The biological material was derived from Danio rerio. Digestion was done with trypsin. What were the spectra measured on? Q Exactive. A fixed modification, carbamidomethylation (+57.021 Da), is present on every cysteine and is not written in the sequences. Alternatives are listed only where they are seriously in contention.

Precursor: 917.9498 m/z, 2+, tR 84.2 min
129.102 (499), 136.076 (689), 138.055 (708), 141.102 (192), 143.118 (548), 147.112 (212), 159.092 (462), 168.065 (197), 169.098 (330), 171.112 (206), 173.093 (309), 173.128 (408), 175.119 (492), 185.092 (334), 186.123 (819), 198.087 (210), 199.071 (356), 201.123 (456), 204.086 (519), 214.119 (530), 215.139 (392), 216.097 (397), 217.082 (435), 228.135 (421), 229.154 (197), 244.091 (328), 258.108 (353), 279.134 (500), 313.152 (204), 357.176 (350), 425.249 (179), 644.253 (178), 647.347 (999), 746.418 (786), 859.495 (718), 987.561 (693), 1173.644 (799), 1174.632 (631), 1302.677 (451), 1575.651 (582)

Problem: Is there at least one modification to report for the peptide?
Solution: The answer is no.

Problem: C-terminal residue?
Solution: Arginine (R).

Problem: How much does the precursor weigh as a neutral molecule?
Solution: With 1.00728 as the proton mass, (m/z − 1.00728) × 2 = 1833.885 Da.

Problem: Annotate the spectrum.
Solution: y1 +R (175.119), y6 (647.347), y7 +V (746.418), y8 +I (859.495), y9 +Q (987.561), y10 +W (1173.644), y11 +E (1302.677), b2 +DT (217.082), b2-H2O (199.071), b6-H2O (644.253), W immonium (159.092)

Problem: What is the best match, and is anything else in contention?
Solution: DTNTTEWQIVSTNVAR (near certain)

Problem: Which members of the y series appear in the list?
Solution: y1, y6, y7, y8, y9, y10 and y11.

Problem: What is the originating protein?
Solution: Titin isoform X1 (ttn.1, A0AC58GHJ4), residues 19871 to 19886.

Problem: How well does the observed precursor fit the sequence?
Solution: By calculation the m/z is 917.9501, which means an error of -0.4 ppm.

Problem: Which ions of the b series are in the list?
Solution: b2.